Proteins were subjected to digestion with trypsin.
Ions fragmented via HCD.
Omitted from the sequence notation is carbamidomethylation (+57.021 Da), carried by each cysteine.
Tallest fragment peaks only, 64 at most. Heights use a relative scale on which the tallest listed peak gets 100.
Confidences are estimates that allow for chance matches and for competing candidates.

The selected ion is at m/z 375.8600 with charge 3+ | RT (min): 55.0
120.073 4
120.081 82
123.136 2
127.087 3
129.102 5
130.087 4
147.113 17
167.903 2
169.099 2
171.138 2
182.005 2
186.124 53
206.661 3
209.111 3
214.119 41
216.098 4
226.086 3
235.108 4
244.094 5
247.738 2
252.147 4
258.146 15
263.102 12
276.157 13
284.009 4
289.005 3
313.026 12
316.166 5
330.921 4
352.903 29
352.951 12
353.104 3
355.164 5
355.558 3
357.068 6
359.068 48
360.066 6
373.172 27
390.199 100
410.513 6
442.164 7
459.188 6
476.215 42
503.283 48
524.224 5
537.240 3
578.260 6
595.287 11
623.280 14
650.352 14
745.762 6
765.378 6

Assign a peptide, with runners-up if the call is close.
NVFDFLNEK
Conf.: 0.99

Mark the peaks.
120.081 is immonium F; 129.102 is y1-H2O; 130.087 is y1-NH3; 147.113 is y1; 186.124 is a2; 214.119 is b2; 216.098 is internal-NE-CO; 235.108 is internal-FD-CO; 244.094 is internal-NE; 252.147 is y4^2; 258.146 is y2-H2O; 263.102 is internal-FD; 276.157 is y2; 373.172 is y3-NH3; 390.199 is y3; 459.188 is b4-NH3; 476.215 is b4; 503.283 is y4; 595.287 is a5; 623.280 is b5; 650.352 is y5; 765.378 is y6

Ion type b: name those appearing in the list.
b2, b4 and b5.

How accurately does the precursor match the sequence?
By calculation the m/z is 375.8574, which means an error of +7.0 ppm.

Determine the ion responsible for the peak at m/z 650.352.
That's y5 at m/z 650.352, in other words the last 5 residues (FLNEK), charge 1+.